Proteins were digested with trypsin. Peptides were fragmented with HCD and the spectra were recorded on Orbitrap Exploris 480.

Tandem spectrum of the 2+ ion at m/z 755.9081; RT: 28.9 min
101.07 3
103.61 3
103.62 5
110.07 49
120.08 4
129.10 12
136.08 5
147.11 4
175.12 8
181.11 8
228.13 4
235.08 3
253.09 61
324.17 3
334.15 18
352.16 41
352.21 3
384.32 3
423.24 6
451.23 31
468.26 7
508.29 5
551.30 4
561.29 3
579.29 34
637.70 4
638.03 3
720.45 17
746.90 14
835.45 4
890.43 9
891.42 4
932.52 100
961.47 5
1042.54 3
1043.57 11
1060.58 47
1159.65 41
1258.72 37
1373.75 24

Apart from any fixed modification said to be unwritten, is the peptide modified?
No modifications to list.

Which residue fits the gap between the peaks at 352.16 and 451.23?
The step is 99.07; valine (V) has residue mass 99.07 and matches it.

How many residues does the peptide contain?
The peptide is 13 residues long.

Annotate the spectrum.
y1 at 175.12, y4 at 508.29, y6 at 720.45, y8 at 932.52, y9 at 1060.58, y10 at 1159.65, y11 at 1258.72, y12 at 1373.75, b2 at 253.09, b3 at 352.16, b4 at 451.23, b5 at 579.29, b8 at 890.43, y6-NH3++ at 352.21, b2-H2O at 235.08, b3-H2O at 334.15, b5-H2O at 561.29, a3 at 324.17, a4 at 423.24, a5 at 551.30, precursor-H2O++ at 746.90, int. VQ at 228.13, imm. Q at 101.07, imm. H at 110.07, imm. F at 120.08

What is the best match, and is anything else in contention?
HDVVQPDVLFVSR [99%]

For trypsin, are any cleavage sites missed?
There are none.